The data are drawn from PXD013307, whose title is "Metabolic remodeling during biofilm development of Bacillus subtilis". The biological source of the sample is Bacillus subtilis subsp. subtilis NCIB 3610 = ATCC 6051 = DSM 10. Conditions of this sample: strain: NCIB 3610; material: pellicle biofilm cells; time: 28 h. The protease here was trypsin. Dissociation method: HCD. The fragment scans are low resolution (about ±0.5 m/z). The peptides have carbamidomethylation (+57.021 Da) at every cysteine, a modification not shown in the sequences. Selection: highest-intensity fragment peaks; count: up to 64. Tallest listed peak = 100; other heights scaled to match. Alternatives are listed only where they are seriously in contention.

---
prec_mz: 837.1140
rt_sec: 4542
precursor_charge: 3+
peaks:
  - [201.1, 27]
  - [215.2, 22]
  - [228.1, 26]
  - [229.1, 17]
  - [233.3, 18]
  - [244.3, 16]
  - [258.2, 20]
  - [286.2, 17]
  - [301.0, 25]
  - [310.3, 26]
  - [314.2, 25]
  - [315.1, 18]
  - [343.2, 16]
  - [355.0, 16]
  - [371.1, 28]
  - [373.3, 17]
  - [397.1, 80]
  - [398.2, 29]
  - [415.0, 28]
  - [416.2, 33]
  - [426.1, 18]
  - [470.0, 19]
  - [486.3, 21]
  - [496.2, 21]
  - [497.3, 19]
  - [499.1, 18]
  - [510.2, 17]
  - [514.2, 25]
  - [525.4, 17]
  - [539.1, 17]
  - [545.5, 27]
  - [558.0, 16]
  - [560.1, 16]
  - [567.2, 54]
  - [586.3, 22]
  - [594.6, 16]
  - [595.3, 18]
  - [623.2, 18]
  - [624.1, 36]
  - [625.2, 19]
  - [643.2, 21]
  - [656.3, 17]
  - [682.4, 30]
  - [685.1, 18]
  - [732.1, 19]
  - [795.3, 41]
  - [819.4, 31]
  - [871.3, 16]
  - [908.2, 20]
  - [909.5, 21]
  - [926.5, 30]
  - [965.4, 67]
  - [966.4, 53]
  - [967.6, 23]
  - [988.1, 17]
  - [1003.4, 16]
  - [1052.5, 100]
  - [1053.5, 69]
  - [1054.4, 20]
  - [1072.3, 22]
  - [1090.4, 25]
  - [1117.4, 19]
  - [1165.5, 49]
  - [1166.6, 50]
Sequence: VVDTVGAGDGFAVGVISGILDGLSYK, high, 99%
Formula: C113H181N27O37; Calculated mass: 2508.3112 Da; Precursor mass error: +3.6 ppm; Share of listed intensity explained: 39%; Backbone bonds with an ion: 13 of 25; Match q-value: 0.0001; Taxon: Bacillus subtilis; Measured neutral mass: 2508.320 Da
Assigned peaks:
ion	m/z
b3	314.2
y3	397.1
y3 13C	398.2
b4	415.0
b5-H2O	496.2
y4	510.2
b5	514.2
y5	567.2
b14^2+	623.2
y6	682.4
y7	795.3
b10	871.3
y9	965.4
y10	1052.5
y10 13C	1053.5
y11	1165.5